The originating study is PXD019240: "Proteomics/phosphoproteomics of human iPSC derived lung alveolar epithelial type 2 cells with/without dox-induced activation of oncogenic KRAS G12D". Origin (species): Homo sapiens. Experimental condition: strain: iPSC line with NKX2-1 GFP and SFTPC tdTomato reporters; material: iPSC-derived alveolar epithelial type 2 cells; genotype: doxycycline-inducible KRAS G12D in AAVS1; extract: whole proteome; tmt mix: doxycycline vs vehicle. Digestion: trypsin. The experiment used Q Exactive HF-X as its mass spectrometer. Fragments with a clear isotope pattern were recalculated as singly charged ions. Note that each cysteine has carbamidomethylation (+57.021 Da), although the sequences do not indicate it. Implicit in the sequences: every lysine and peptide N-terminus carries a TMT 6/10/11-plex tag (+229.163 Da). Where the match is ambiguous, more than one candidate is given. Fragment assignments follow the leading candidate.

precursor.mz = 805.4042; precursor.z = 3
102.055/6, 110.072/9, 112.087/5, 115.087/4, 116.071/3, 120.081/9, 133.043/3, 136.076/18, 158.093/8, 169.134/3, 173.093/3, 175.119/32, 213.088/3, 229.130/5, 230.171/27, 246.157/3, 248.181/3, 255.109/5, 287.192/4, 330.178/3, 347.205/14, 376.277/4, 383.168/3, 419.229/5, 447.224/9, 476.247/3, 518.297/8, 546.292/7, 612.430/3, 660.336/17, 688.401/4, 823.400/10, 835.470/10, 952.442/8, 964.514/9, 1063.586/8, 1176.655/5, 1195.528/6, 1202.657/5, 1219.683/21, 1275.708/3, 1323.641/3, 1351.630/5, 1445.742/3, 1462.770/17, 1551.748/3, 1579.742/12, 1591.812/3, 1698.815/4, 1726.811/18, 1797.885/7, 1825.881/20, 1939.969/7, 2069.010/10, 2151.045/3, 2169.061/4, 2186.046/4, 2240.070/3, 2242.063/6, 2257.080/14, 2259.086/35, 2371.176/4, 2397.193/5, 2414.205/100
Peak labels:
mz,ion
102.055,E immonium
112.087,R-NH3 immonium
120.081,F immonium
133.043,C(cam) immonium
136.076,Y immonium
158.093,y(1)-NH3
173.093,internal TA
175.119,y(1)
229.130,y(2)-NH3
230.171,whole tag
246.157,y(2)
287.192,b(1)
330.178,y(3)-NH3
347.205,y(3)
419.229,a(2)
447.224,b(2)
476.247,y(4)
518.297,a(3)
546.292,b(3)
660.336,b(4)
688.401,y(6)
823.400,b(5)
835.470,y(7)
952.442,b(6)
964.514,y(8)
1063.586,y(9)
1195.528,b(9)
1202.657,y(10)-NH3
1219.683,y(10)
1323.641,a(10)
1351.630,b(10)
1445.742,y(13)-NH3
1462.770,y(13)
1551.748,a(12)
1579.742,b(12)
1591.812,y(14)
1698.815,a(13)
1726.811,b(13)
1797.885,a(14)
1825.881,b(14)
2151.045,b(17)-H2O
2169.061,b(17)
2414.205,parent
Suggested sequence: GCVNYEGADRVEFVIETAR
Posterior probability: 0.99
Mods: only the fixed ones
Formula: C101[13C]4H165N28[15N]O34S
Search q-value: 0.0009
Protein match: Interferon regulatory factor 2-binding protein 2 (IRF2BP2, Q7Z5L9)
Residues: 39-57
Protein's organism: Homo sapiens
Order not fixed by the main ion series: G7-D9